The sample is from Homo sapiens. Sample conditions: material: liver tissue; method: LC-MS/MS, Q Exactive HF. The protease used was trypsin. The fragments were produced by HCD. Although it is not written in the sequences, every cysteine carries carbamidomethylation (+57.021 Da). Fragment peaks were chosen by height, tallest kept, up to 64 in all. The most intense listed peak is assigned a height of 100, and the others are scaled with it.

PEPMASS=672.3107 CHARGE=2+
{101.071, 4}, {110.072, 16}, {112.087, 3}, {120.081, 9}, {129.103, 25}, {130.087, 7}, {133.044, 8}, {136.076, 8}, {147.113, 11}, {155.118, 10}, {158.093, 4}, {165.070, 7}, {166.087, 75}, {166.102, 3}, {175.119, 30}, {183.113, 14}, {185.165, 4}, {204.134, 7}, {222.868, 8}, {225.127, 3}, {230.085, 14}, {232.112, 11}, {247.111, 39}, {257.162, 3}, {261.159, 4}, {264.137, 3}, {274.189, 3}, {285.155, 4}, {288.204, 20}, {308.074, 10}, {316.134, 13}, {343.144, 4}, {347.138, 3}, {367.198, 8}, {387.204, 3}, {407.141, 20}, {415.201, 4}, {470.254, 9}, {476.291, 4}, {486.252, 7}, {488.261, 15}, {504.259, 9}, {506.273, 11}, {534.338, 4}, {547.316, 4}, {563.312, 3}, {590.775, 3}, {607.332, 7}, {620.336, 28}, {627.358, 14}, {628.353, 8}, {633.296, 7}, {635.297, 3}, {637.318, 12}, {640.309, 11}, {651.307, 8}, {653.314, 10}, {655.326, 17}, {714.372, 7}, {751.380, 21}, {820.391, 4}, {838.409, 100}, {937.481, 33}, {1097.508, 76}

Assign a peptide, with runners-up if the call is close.
VM[Oxidation]CVSMGSTTVR
Confidence: secure, 99%

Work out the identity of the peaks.
838.409 [y8]; 1097.508 [y10]; 247.111 [b2]; 937.481 [y9]; 175.119 [y1]; 620.336 [y6]; 751.380 [y7]; 407.141 [b3]; 183.113 [b2-CH4SO]; 640.309 [parent-CH4SO²⁺]; 308.074 [int(M[Oxidation]C)]; 133.044 [imm. C(cam)]; 343.144 [b3-CH4SO]; 476.291 [y4]; 158.093 [y1-NH3]; 820.391 [y8-H2O]; 347.138 [int(CVS)]; 563.312 [y5]; 274.189 [y2]; 112.087 [imm. R-NH3]; 257.162 [y2-NH3]